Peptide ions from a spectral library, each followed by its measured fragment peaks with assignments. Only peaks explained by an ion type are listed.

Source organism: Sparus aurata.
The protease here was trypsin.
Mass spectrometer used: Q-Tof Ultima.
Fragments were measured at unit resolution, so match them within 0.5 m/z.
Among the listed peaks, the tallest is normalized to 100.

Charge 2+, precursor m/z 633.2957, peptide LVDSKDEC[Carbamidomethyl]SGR
[185.18,21] <a2>
[213.18,13] <b2>
[328.21,11] <b3>
[479.25,29] <y4>
[608.30,58] <y5>
[723.34,98] <y6>
[851.43,52] <y7>
[938.47,79] <y8>
[1053.50,100] <y9>
Estimated confidence: secure, 99%